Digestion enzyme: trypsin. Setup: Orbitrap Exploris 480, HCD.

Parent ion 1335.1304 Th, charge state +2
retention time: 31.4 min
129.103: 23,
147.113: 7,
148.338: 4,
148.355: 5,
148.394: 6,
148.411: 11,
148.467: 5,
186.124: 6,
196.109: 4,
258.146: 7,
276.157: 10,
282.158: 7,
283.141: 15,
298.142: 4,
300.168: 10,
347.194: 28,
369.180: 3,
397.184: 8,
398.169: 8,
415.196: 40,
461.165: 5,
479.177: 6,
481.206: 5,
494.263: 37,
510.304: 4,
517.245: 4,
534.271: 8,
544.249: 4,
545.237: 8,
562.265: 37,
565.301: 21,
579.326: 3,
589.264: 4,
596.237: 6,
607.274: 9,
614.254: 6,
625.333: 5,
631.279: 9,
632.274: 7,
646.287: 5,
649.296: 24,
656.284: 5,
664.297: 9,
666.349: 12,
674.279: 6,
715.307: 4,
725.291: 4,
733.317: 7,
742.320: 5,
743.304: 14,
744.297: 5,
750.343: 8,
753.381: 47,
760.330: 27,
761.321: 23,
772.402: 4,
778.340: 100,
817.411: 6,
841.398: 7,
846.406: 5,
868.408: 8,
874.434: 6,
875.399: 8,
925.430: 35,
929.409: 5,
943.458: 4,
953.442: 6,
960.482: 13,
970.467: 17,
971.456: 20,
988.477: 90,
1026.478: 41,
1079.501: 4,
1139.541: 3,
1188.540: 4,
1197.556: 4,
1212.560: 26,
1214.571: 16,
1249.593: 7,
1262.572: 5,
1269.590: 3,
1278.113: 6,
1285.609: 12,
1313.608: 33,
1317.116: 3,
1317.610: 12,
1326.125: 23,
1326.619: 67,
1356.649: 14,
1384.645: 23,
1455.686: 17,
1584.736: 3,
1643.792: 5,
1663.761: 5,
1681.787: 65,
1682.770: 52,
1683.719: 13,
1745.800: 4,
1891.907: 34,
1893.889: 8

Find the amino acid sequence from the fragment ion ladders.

Precursor neutral mass is 2668.246 Da (m/z 1335.1304, charge state 2+).

y series, read from the C-terminus, starting from water plus a proton (19.018):
y1 147.113: +128.095 = K
y2 276.157: +129.044 = E
y3 347.194: +71.037 = A
y4 494.263: +147.069 = F
y5 565.301: +71.038 = A
y6 666.349: +101.048 = T
y7 753.381: +87.032 = S
y8 868.408: +115.027 = D
y9 925.430: +57.022 = G
y10 1026.478: +101.048 = T
y11 1212.560: +186.082 = W
y12 1313.608: +101.048 = T
y13 1384.645: +71.037 = A
y14 1455.686: +71.041 = A
y15 1584.736: +129.050 = E
y16 1681.787: +97.051 = P
y18 1891.907: +210.120 = a gap, perhaps L/I + P
Last y ion to MH+: 777.35 = a gap of unknown composition

b series, N-terminal end first, starting from the mass of a proton (1.007):
b 300.168: +299.161 = a gap, perhaps L/I + W
b 415.196: +115.028 = D
b 562.265: +147.069 = F
b 649.296: +87.031 = S
b 778.340: +129.044 = E
b 875.399: +97.059 = P
b 988.477: +113.078 = L/I
b 1214.571: +226.094 = a gap, perhaps E + P
b 1285.609: +71.038 = A
b 1356.649: +71.040 = A
b 1643.792: +287.143 = a gap, perhaps M + R, or T + W

These steps get as far as [299.161 Da]DFSEPLPEAATWTGDSTAFAEK, leaving the gaps open. L is written for L/I.

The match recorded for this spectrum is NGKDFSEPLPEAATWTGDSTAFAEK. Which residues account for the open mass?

- NGK: calculated 299.159, observed 299.161
Whole peptide: calculated 2668.229 Da, measured 2668.246.

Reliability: 99%
Peak identities:
y1-H2O	129.103
y1	147.113
GK internal	186.124
y2-H2O	258.146
y2	276.157
b3-H2O	282.158
b3-NH3	283.141
PEA internal	298.142
b3	300.168
y3	347.194
PEAA internal	369.180
b4-H2O	397.184
b4-NH3	398.169
b4	415.196
DFSE internal	479.177
y4	494.263
a5	534.271
b5-H2O	544.249
b5-NH3	545.237
b5	562.265
y5	565.301
b6-NH3	632.274
b6	649.296
y6	666.349
a7	750.343
y7	753.381
b7-H2O	760.330
b7-NH3	761.321
b7	778.340
y16++	841.398
y8	868.408
b8	875.399
y9	925.430
a9	960.482
b9-H2O	970.467
b9-NH3	971.456
b9	988.477
y10	1026.478
b21-H2O++	1079.501
b23-H2O++	1188.540
b23++	1197.556
y11	1212.560
b11	1214.571
y23++	1249.593
y24-NH3++	1269.590
y24++	1278.113
b12	1285.609
y12	1313.608
parent-H2O++	1326.125
parent-NH3++	1326.619
b13	1356.649
y13	1384.645
y14	1455.686
y15	1584.736
b15	1643.792
y16-H2O	1663.761
y16	1681.787
y18	1891.907